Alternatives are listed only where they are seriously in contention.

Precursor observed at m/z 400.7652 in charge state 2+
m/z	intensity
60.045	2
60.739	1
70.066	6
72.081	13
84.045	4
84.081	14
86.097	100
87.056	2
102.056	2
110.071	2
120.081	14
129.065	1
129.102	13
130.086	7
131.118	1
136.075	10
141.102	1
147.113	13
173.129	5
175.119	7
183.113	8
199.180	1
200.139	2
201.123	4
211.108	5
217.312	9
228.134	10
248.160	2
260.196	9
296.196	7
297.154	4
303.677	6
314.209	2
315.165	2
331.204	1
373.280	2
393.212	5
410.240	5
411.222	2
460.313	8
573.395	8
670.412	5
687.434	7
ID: LNLSLIK (confidence 0.50); else INISIIK (confidence 0.50)
Precursor neutral mass: 799.516 Da
Peak annotations (top candidate): 147.11 = y1, 260.20 = y2, 373.28 = y3, 460.31 = y4, 573.40 = y5, 687.43 = y6, 228.13 = b2, 129.10 = y1-18, 130.09 = y1-17, 670.41 = y6-17, 211.11 = b2-17, 410.24 = b4-18, 411.22 = b4-17, 200.14 = a2, 173.13 = int LS-28, 183.11 = int LS-18, 201.12 = int LS, 296.20 = int LSL-18, 297.15 = int NLS-18, 314.21 = int LSL, 315.17 = int NLS, 60.05 = S immonium, 84.08 = K-17 immonium, 86.10 = L/I immonium, 87.06 = N immonium

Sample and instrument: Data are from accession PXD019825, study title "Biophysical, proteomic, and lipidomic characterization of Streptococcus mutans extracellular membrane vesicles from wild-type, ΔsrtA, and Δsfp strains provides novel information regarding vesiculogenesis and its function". The origin of the sample is Streptococcus mutans serotype C. Experimental condition: material: cytoplasmic membrane; medium: Terleckyj defined medium; genotype: wild type. The proteins were cleaved with trypsin. Data acquired on Q Exactive HF.